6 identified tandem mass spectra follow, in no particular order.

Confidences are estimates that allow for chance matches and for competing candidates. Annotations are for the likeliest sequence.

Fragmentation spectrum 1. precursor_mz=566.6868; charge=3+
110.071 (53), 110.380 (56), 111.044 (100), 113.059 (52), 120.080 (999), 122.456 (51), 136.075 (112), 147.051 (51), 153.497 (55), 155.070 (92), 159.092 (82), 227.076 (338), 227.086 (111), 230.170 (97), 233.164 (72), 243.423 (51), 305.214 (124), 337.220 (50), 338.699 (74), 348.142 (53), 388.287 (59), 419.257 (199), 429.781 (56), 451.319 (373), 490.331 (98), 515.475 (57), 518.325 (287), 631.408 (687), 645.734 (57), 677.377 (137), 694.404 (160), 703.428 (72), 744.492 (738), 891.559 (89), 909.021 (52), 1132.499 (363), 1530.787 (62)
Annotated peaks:
* 120.08 = Imm-F
* 305.21 = intact tag
* 338.70 = y3-H2O^2+
* 419.26 = b1
* 451.32 = y1
* 490.33 = a2
* 518.33 = b2
* 631.41 = b3
* 677.38 = y3-NH3
* 694.40 = y3
* 744.49 = b4
* 891.56 = b5
Leading candidate: [TMTpro]-NVLLFLQDK[TMTpro]
How sure: 0.99
Modifications: a TMTpro tag on the N-terminus and a TMTpro tag on K9
Formula: C67[13C]14H134N14[15N]4O20
Intensity explained: 64%
Bonds covered: 7 of 8
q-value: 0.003
Protein match: V-type proton ATPase subunit S1 (Atp6ap1, O54715)
Precursor neutral mass: 1697.039 Da

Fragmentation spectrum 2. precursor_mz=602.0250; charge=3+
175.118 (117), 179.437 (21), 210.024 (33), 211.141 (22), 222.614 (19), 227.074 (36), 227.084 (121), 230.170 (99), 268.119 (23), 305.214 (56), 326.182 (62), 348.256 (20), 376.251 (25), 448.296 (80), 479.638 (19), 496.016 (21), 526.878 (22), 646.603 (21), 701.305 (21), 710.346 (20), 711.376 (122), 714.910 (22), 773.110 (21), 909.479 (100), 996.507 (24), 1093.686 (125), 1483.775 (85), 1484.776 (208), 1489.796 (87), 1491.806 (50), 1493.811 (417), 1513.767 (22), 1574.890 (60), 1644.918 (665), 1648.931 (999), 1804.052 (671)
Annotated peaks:
* 175.12 = y1
* 305.21 = intact tag
* 326.18 = y3-NH3
* 348.26 = a1
* 376.25 = b1
* 448.30 = b3^2+
* 711.38 = y7
* 714.91 = y11^2+
* 909.48 = y9
* 996.51 = y10
* 1093.69 = b5
* 1804.05 = precursor
Leading candidate: [TMTpro]-AK[TMTpro]SPTPSPSPAR
How sure: 0.90
Modifications: a TMTpro tag on the N-terminus and a TMTpro tag on K2
Formula: C67[13C]14H136N18[15N]4O23
Intensity explained: 31%
Bonds covered: 5 of 11
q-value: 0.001
Protein match: Serine and arginine repetitive matrix 1 (Srrm1, F7FND9)
Precursor neutral mass: 1803.053 Da

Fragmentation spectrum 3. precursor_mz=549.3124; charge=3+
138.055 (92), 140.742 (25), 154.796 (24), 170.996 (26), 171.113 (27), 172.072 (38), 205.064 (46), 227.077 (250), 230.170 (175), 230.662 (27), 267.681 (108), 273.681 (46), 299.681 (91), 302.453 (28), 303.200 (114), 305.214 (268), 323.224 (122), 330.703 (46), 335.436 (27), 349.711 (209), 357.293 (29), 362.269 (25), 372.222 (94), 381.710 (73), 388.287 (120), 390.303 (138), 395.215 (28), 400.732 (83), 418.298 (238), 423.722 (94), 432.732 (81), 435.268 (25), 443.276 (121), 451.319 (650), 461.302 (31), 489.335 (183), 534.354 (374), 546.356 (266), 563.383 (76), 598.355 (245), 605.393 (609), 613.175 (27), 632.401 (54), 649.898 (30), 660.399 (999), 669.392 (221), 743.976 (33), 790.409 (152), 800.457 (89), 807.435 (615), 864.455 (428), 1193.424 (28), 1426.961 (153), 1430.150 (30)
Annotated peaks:
* 171.11 = GL internal
* 172.07 = GN internal
* 205.06 = M[Oxidation]G internal
* 267.68 = y2-CH4SO^2+
* 299.68 = y2^2+
* 305.21 = intact tag
* 390.30 = a1
* 418.30 = b1
* 451.32 = y1
* 489.34 = b2
* 534.35 = y2-CH4SO
* 546.36 = b3
* 598.36 = y2
* 605.39 = y3-CH4SO
* 632.40 = a4
* 660.40 = b4
* 669.39 = y3
* 790.41 = b5-NH3
* 800.46 = b6-CH4SO
* 807.44 = b5
* 864.46 = b6
Leading candidate: [TMTpro]-IAGNM[Oxidation]GLAM[Oxidation]K[TMTpro]
How sure: 0.99
Modifications: a TMTpro tag on the N-terminus, oxidation on M5, oxidation on M9 and a TMTpro tag on K10
Formula: C58[13C]14H126N14[15N]4O20S2
Intensity explained: 71%
Bonds covered: 9 of 9
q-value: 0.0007
Precursor neutral mass: 1644.915 Da

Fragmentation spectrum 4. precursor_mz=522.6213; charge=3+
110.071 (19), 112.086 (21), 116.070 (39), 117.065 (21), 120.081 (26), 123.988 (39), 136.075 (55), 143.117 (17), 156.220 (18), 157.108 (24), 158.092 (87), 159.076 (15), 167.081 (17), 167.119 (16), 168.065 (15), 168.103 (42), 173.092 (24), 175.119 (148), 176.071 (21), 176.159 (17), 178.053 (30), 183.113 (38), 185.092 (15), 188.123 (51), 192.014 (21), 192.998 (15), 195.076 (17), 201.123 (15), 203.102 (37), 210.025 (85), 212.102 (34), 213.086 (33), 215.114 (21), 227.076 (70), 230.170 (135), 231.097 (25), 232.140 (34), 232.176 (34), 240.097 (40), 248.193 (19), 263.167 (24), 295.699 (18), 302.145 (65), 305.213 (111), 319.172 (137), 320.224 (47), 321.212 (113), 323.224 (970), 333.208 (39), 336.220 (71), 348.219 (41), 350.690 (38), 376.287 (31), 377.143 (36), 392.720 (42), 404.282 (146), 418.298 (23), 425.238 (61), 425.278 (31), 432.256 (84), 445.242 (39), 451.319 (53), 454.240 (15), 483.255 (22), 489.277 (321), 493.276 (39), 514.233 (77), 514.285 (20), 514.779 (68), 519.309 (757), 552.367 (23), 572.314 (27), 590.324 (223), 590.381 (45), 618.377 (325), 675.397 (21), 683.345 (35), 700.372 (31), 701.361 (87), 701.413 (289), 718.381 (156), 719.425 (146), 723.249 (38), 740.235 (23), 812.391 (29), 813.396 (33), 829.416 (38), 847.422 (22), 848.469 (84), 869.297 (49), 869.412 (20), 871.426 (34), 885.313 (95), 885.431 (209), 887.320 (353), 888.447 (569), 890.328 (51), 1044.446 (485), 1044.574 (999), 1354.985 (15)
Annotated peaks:
* 112.09 = Imm-R-NH3
* 157.11 = y1-H2O
* 158.09 = y1-NH3
* 175.12 = y1
* 215.11 = y2-NH3
* 232.14 = y2
* 302.15 = y3-NH3
* 305.21 = intact tag
* 319.17 = y3
* 350.69 = y7-H2O^2+
* 376.29 = a1
* 404.28 = b1
* 432.26 = y4
* 489.28 = y5
* 519.31 = b2
* 572.31 = y6-H2O
* 590.32 = y6
* 590.38 = a3
* 618.38 = b3
* 700.37 = y7-H2O
* 701.36 = y7-NH3
* 701.41 = b4-H2O
* 718.38 = y7
* 719.43 = b4
* 829.42 = y8-H2O
* 847.42 = y8
* 848.47 = b5
Leading candidate: [TMTpro]-VDVTEQTGLSGR
How sure: 0.99
Modifications: a TMTpro tag on the N-terminus
Formula: C59[13C]7H113N17[15N]2O24
Intensity explained: 37%
Bonds covered: 11 of 11
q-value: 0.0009
Protein match: Thioredoxin-related transmembrane protein 1 (Tmx1, A0A8I6A1Z5)
Precursor neutral mass: 1564.842 Da

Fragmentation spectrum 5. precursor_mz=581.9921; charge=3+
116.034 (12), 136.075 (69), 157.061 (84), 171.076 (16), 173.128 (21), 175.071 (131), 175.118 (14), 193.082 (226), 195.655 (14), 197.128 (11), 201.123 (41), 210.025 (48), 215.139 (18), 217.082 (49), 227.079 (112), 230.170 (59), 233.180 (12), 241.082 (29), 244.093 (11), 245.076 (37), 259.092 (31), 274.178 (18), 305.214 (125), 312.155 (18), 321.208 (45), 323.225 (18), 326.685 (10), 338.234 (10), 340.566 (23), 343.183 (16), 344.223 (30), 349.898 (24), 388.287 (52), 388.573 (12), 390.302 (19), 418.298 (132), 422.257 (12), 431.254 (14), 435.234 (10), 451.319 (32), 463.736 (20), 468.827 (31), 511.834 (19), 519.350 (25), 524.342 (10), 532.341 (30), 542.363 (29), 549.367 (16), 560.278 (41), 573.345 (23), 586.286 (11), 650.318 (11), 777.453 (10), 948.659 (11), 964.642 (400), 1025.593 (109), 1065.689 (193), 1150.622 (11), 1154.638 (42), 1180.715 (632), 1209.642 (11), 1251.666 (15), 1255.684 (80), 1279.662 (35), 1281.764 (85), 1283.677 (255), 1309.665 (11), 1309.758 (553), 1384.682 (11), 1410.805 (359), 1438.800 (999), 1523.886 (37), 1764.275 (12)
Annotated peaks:
* 173.13 = IS-CO internal
* 175.07 = y2-H2O
* 193.08 = y2
* 201.12 = IS internal
* 217.08 = TD internal
* 241.08 = EE-H2O internal
* 245.08 = DE internal
* 259.09 = EE internal
* 305.21 = intact tag
* 390.30 = a1
* 418.30 = b1
* 524.34 = b4-H2O^2+
* 532.34 = b2
* 964.64 = b3
* 1065.69 = b4
* 1180.72 = b5
* 1281.76 = a6
* 1309.76 = b6
* 1410.81 = a7
* 1438.80 = b7
Leading candidate: [TMTpro]-LNK[TMTpro]TDEEISS
How sure: 0.99
Modifications: a TMTpro tag on the N-terminus and a TMTpro tag on K3
Formula: C62[13C]14H128N14[15N]4O27
Intensity explained: 71%
Bonds covered: 8 of 9
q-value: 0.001
Protein match: Syntaxin-binding protein 1 (Stxbp1, P61765)
Precursor neutral mass: 1742.954 Da

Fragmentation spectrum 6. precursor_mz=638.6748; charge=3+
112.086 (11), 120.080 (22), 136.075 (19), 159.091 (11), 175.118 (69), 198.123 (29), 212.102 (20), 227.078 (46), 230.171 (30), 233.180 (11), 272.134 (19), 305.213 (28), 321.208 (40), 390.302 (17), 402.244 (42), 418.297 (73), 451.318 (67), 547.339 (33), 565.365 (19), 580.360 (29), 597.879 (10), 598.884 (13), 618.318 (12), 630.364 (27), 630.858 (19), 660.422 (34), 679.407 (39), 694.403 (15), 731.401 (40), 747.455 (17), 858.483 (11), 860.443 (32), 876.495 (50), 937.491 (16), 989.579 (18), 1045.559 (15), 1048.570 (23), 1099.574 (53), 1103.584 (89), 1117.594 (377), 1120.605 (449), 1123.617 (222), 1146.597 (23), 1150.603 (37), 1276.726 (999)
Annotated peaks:
* 120.08 = Imm-F
* 305.21 = intact tag
* 390.30 = a1
* 418.30 = b1
* 451.32 = y1
* 565.37 = b2
* 580.36 = y2
* 679.41 = b3
* 694.40 = y3
* 937.49 = b5
Leading candidate: [TMTpro]-LFNEEEGPNEK[TMTpro]
How sure: 0.90
Modifications: a TMTpro tag on the N-terminus and a TMTpro tag on K11
Formula: C72[13C]14H134N16[15N]4O28
Intensity explained: 10%
Bonds covered: 7 of 10
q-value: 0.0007
Protein match: 17S U2 SnRNP complex component HTATSF1 (Htatsf1, A6KSQ2)
Precursor neutral mass: 1913.003 Da

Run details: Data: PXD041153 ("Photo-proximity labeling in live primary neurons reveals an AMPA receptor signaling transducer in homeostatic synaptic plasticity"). The material is from Rattus norvegicus. Protease used: trypsin. Mass spectrometer: Orbitrap Exploris 480. Note that fragments of known charge are reported as if singly charged.